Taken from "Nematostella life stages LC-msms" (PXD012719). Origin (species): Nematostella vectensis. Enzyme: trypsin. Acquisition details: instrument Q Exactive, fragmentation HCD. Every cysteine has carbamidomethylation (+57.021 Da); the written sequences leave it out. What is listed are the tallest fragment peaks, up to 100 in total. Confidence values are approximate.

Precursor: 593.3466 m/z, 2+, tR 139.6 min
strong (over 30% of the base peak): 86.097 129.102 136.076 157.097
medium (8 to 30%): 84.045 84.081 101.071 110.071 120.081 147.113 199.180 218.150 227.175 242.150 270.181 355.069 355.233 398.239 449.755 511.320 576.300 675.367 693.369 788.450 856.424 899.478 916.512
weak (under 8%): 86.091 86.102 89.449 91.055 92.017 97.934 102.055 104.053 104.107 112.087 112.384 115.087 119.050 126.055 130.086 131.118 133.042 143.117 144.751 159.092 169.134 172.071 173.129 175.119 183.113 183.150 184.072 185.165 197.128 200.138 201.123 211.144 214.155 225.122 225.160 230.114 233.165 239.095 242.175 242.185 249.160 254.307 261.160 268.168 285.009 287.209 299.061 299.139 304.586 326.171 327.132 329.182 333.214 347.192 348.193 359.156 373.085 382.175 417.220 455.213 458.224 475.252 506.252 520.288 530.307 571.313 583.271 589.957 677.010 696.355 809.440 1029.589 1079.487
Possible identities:
1) (carb)-LLQLVTQEAK: 0.90
Monoisotopic mass: 1184.6765 Da; Precursor mass error: +1.8 ppm; Bonds covered: 9 of 9; Protein match: Uncharacterized protein (NEMVEDRAFT_v1g245328, A7SHL9); Protein's organism: Nematostella vectensis; Precursor neutral mass: 1184.679 Da; Order not shown by the fragments: none
Annotated peaks: 84.045 -> E-H2O immonium | 84.081 -> K-NH3 immonium | 86.097 -> L/I immonium | 101.071 -> Q immonium | 102.055 -> E immonium | 129.102 -> a_1 | 130.086 -> y_1-NH3 | 147.113 -> y_1 | 157.097 -> b_1 | 200.138 -> y_2-H2O | 201.123 -> y_2-NH3 | 214.155 -> internal LQ-CO | 218.150 -> y_2 | 230.114 -> internal TQ | 242.150 -> internal LQ | 242.185 -> a_2 | 270.181 -> b_2 | 329.182 -> y_3-H2O | 347.192 -> y_3 | 355.233 -> internal LQL | 359.156 -> internal TQE | 398.239 -> b_3 | 449.755 -> y_8-H2O^2+ | 458.224 -> y_4-NH3 | 475.252 -> y_4 | 511.320 -> b_4 | 576.300 -> y_5 | 675.367 -> y_6 | 788.450 -> y_7 | 899.478 -> y_8-NH3 | 916.512 -> y_8 | 1029.589 -> y_9